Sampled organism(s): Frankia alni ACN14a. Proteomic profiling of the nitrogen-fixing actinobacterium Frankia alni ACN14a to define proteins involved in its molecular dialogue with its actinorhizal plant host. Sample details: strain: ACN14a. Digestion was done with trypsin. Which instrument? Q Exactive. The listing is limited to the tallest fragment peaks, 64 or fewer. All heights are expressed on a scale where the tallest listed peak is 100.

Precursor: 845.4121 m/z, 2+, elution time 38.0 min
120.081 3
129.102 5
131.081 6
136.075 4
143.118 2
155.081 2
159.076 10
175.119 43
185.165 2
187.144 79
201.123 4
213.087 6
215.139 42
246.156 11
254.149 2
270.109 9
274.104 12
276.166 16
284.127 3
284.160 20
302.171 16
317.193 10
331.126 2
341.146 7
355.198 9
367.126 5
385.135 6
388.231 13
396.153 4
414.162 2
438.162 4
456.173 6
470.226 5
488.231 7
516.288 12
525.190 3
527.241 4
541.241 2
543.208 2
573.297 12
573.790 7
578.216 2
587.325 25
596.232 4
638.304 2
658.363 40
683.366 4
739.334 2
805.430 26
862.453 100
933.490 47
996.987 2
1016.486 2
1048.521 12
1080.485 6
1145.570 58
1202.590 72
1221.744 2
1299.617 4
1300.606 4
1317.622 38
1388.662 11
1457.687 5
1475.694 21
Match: TLSADGPDAGFAAQAAAR (99%)
Theoretical neutral mass: 1688.8118 Da
Source protein: Transcriptional regulator (FRAAL2174, Q0RNR3)
Location: 705-722
Taxon: Frankia alni
Fragment matches: 862.453 = y(9); 187.144 = a(2); 1202.590 = y(13); 1145.570 = y(12); 933.490 = y(10); 175.119 = y(1); 215.139 = b(2); 658.363 = y(7); 1317.622 = y(14); 805.430 = y(8); 587.325 = y(6); 1475.694 = y(16); 284.160 = b(3)-H2O; 302.171 = b(3); 388.231 = y(4); 516.288 = y(5); 1048.521 = y(11); 274.104 = int. SAD; 1388.662 = y(15); 246.156 = y(2); 317.193 = y(3); 159.076 = int. SA; 355.198 = b(4)-H2O; 270.109 = int. DGP; 488.231 = b(5); 341.146 = int. ADGP; 131.081 = int. SA-CO; 385.135 = int. DGPD; 213.087 = int. PD; 470.226 = b(5)-H2O; 1457.687 = y(16)-H2O; 527.241 = b(6)-H2O; 201.123 = int. LS; 1299.617 = y(14)-H2O; 120.081 = immonium F; 284.127 = int. PDA; 155.081 = int. GP; 331.126 = int. SADG